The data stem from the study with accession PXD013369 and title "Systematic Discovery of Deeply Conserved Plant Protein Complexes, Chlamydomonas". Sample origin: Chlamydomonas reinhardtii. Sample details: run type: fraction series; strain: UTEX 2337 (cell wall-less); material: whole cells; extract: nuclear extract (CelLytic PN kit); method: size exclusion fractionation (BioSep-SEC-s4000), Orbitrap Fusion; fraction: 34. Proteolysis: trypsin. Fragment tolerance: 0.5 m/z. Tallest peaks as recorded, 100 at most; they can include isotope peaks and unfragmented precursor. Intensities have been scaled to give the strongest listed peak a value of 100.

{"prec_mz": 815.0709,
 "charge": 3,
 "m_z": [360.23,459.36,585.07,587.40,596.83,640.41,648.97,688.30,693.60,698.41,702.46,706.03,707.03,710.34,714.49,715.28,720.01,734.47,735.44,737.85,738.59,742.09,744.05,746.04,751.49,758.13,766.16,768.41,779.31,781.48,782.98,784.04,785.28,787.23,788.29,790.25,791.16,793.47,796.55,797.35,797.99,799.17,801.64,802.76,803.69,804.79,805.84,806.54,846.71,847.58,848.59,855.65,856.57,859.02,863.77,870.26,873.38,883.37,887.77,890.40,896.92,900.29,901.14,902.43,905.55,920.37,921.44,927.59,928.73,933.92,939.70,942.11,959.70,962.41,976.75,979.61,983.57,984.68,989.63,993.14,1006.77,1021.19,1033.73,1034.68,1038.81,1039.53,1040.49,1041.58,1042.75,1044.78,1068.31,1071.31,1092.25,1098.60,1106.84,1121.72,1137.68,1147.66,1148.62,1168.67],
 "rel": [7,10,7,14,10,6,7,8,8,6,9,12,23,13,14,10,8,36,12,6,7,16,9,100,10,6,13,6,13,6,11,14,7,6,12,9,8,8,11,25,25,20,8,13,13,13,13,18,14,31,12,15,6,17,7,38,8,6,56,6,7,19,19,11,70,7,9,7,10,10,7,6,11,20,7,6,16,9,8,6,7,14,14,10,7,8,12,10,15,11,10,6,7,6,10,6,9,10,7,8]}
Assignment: GPGMERADLLQQNGEIFQVQGR 99%
Mods: none
Formula: C103H167N33O34S
Mass error: -6.8 ppm
Explained intensity: 23%
Taxon: Chlamydomonas reinhardtii
Neutral mass: 2442.191 Da
Explained peaks: 360.23 (y3), 459.36 (y4), 585.07 (b11^2+), 587.40 (y5), 648.97 (b12^2+), 702.46 (y12^2+), 706.03 (b13^2+), 734.47 (y6), 735.44 (y6 isotope), 797.35 (b8-NH3), 847.58 (y7), 848.59 (y7 isotope), 855.65 (b16^2+), 873.38 (y15^2+), 927.59 (b9), 976.75 (y8), 993.14 (b18^2+), 1033.73 (y9 or b19-H2O^2+), 1040.49 (b10), 1041.58 (b10 isotope), 1106.84 (b20^2+), 1147.66 (y10), 1148.62 (y10 isotope), 1168.67 (b11)